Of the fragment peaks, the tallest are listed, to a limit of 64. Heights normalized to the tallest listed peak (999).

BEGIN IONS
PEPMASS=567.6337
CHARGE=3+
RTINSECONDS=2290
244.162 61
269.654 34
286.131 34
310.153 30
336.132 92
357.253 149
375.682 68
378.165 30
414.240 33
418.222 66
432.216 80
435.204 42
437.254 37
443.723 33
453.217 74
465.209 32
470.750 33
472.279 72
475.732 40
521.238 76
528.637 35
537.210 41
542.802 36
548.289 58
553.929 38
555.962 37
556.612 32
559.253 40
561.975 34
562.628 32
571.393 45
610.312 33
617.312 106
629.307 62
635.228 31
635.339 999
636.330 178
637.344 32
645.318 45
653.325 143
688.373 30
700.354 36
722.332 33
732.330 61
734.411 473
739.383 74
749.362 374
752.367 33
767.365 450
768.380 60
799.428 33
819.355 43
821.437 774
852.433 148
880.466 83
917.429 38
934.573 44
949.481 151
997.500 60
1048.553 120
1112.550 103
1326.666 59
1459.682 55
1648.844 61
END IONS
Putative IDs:
#1 ESHVLSNLSVYDLPK - near certain, 99%
PTMs: none | Precursor error: +0.7 ppm | Protein match: Predicted oxidoreductase (SAMN05444388_105249, A0A1M5P6I1) | Neutral mass: 1699.879 Da | Residues whose order the peaks leave open: E1-V4, L5-S6, P14-K15
Fragment ions: 635.339 [y5], 821.437 [y7], 734.411 [y6], 767.365 [b7], 749.362 [b7-H2O], 949.481 [b9-H2O], 357.253 [y3], 653.325 [b6], 1048.553 [y9], 336.132 [b3-H2O], 880.466 [b8], 432.216 [b8-NH3(2+)], 453.217 [b4], 472.279 [y4], 244.162 [y2], 548.289 [b5-H2O], 435.204 [b4-H2O], 475.732 [b9-NH3(2+)], 437.254 [SHVL internal], 378.165 [VYD internal]

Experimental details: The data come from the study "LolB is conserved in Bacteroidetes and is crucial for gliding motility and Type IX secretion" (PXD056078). Sample species: Flavobacterium johnsoniae. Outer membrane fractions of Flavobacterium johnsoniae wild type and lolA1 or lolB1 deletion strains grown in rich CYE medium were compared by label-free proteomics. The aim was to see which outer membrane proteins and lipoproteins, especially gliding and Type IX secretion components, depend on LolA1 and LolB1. Cleavage enzyme: trypsin. The spectra were recorded on timsTOF Pro.